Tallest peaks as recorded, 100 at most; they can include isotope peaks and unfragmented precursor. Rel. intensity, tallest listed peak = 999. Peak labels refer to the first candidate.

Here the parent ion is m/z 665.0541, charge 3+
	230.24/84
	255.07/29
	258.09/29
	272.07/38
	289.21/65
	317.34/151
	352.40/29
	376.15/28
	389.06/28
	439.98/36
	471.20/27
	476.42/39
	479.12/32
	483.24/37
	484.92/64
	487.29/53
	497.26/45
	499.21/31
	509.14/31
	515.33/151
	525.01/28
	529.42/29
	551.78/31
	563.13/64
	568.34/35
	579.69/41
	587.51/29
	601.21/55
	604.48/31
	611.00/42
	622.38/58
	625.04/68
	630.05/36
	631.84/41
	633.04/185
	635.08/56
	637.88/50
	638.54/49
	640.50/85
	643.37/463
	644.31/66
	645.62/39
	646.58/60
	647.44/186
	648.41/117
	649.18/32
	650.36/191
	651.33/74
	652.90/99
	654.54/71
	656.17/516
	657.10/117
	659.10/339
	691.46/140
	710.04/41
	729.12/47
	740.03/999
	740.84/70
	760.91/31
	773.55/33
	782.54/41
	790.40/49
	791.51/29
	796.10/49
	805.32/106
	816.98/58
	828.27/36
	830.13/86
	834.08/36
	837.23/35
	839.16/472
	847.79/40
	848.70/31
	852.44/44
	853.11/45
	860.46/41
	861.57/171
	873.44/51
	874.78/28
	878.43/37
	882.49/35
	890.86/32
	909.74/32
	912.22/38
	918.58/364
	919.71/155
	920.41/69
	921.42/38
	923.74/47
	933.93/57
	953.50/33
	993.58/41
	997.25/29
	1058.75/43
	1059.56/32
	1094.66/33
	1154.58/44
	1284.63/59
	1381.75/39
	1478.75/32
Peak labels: 272.07: y2+, 656.17: y6+, 1284.63: y10+, 643.37: y10++, 1381.75: y11+, 1478.75: y12+, 740.03: y12++, 839.16: y14++, 317.34: b1+, 515.33: b3+, 805.32: b12++, 861.57: b13++, 830.13: y14-H2O++, 289.21: a1+, 487.29: a3+, 691.46: y11++ or b5-H2O+, 659.10: prec-H2O+++, 657.10: y6+ iso1
What it could be: {"[TMT6plex]-SPTPPPSSK[TMT6plex]PSSIPR": "99%"}
PTMs: a TMT 6/10/11-plex tag on the N-terminus and a TMT 6/10/11-plex tag on K9
Precursor error: -0.3 ppm
Bonds covered: 7 of 14
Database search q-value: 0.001
Source protein: Transcription factor SPT20 homolog (SUPT20H, Q8NEM7)
Organism: Homo sapiens
Measured neutral mass: 1992.140 Da
Order not shown by the fragments: P2-T3, P6-K9, P10-S12, P14-R15

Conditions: In terms of species, the sample is from Homo sapiens. Recorded for this sample: fraction: 5. Digested with trypsin. Fragmentation: CID; instrument: Orbitrap Fusion Lumos. The fragment scans are low resolution (about ±0.5 m/z).